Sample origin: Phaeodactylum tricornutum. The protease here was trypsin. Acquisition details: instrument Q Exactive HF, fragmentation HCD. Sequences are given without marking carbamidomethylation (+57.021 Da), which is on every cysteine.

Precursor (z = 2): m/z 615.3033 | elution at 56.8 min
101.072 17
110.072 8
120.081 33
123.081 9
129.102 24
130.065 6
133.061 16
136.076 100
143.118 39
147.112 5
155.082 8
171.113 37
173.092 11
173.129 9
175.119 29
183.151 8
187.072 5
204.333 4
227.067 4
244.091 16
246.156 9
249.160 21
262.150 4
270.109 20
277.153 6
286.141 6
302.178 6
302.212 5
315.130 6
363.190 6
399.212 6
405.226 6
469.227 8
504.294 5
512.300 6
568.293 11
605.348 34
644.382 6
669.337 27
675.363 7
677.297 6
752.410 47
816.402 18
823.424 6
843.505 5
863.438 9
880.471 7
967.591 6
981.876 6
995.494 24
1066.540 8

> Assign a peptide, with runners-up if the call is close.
{"VADQFTVM[+15.9949]FR": 0.99}

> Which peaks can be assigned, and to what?
y6-CH4SO	752.410
a2	143.118
b2	171.113
imm(F)	120.081
y1	175.119
y5	669.337
y8-CH4SO	995.494
y6	816.402
imm(Q)	101.072
y4	568.293
y3	469.227
y7-CH4SO	880.471
b3	286.141
y3-CH4SO	405.226
int ADQ	315.130
y4-CH4SO	504.294

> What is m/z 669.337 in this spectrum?
That peak, m/z 669.337, is y5: the last 5 residues (TVMFR), charge 1+.